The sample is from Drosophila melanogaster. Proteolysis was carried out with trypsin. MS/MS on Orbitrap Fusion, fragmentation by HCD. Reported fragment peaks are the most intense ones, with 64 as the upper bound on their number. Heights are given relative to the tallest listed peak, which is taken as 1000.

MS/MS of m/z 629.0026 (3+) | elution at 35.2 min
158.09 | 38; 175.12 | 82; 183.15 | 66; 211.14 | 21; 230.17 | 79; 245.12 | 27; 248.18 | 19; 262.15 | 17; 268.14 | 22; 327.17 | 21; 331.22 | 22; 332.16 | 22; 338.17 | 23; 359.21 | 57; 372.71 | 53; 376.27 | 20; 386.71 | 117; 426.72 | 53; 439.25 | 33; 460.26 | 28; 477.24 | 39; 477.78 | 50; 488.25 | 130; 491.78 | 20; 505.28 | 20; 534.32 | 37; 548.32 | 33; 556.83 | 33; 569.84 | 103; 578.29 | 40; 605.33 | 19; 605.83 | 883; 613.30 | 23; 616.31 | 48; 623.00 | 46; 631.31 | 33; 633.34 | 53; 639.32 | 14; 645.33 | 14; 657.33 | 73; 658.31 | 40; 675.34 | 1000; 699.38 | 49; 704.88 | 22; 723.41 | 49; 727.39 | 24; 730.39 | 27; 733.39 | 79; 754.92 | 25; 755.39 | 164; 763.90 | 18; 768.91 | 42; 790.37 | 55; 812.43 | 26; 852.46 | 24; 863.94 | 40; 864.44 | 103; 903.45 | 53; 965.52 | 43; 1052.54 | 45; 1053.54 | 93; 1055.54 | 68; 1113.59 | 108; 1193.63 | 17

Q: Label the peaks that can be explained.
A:
ion	m/z
y1 +R	175.12
y2 +S	262.15
y5 +GAS	477.24
y6 +T	578.29
y7 +P	675.34
y7 2+	338.17
y8 +D	790.37
y9 +L	903.45
y11 +PI	1113.59
y13 2+ +QR	699.38
y14 2+ +E	763.90
b1 +(+229.16)-E	359.21
b2 +E	488.25
b3 +Q	616.31
b4 2+ +R	386.71
b6 2+ +PI	491.78
b7 2+ +L	548.32
b8 2+ +D	605.83
b10 2+ +PT	704.88
b11 2+ +G	733.39
b12 2+ +A	768.91
b13 2+ +S	812.43
y1-NH3	158.09
y2-NH3	245.12
y3-NH3	332.16
y7-H2O	657.33
y7-NH3	658.31
b4-NH3	755.39
b5-NH3 2+	426.72
b6-NH3	965.52
b8-NH3	1193.63
a1	331.22
a2	460.26
parent-H2O 3+	623.00
int. PI-CO	183.15
int. PI	211.14
int. PTGA	327.17
int. PILD	439.25
whole tag	230.17

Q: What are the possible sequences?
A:
* (+229.16)-EEQRPILDPTGASSR - 99%

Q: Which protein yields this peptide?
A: NF-kappa-B essential modulator (key, Q9GYV5), residues 341 to 355; number of other genes with the same peptide: 1.

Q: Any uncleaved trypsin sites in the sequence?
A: Missed cleavages: none.